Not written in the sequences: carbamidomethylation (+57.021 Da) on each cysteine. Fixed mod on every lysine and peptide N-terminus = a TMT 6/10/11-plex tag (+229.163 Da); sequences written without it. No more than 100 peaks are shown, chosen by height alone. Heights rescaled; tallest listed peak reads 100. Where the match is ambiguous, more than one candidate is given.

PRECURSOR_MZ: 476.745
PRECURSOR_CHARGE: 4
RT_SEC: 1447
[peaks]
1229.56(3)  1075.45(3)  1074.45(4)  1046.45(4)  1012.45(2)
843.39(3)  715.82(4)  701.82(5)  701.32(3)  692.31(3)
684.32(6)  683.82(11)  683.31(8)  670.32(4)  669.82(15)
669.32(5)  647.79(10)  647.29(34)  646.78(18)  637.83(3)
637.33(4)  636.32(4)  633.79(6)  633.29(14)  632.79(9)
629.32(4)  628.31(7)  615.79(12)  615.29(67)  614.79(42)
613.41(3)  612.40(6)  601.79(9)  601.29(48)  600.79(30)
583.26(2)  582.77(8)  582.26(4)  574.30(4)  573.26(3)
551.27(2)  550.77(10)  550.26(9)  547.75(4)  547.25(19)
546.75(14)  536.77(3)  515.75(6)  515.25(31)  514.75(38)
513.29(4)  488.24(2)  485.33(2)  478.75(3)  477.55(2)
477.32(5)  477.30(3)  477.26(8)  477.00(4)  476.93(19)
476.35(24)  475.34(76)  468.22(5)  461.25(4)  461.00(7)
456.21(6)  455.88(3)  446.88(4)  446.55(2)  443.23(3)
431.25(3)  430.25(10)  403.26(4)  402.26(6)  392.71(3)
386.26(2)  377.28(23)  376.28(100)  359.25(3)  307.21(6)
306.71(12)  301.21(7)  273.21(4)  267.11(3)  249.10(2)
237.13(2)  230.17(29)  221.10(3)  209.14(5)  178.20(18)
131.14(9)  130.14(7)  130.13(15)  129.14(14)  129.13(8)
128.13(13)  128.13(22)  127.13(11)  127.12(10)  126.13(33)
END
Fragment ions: 126.13 (reporter), 127.12 (reporter), 127.13 (reporter), 128.13 (reporter), 128.13 (reporter), 129.13 (reporter), 129.14 (reporter), 130.13 (reporter), 130.14 (reporter), 131.14 (reporter), 230.17 (whole tag), 273.21 (a1), 301.21 (b1), 306.71 (y3²⁺), 307.21 (y3²⁺ isotope), 359.25 (y1-NH3), 376.28 (y1), 377.28 (y1 isotope), 402.26 (a2), 430.25 (b2), 431.25 (b2 isotope), 443.23 (y9³⁺), 513.29 (b3-CH4SO), 546.75 (b7²⁺), 547.25 (b7²⁺ isotope), 547.75 (b7²⁺ 2nd isotope), 573.26 (b8-H2O²⁺), 582.26 (b8²⁺), 612.40 (y3), 613.41 (y3 isotope), 628.31 (b4-CH4SO), 629.32 (b4-CH4SO isotope), 646.78 (b9²⁺), 692.31 (b4)
Potential peptides: {"AEM[Oxidation]DREDAEHVK": "99%"}
PTMs: oxidation on M3
Calculated monoisotopic mass: 1902.9511 Da
Intensity explained: 38%
From protein: Cadherin-1 (Cdh1, P09803)
Precursor neutral mass: 1902.951 Da
Stretches of unproven order: R5-D7, H10-V11

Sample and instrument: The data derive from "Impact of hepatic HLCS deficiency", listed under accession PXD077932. Organism of origin: Mus musculus. Experimental condition: run type: fraction series; material: liver; genotype: Hlcs floxed; time: 24 h fasted; tmt mix: eGFP-injected control and iCre-injected Hlcs liver knockout; fraction: 5. Proteins were subjected to digestion with trypsin. Tandem mass spectra were obtained on Orbitrap Fusion Lumos by means of HCD fragmentation.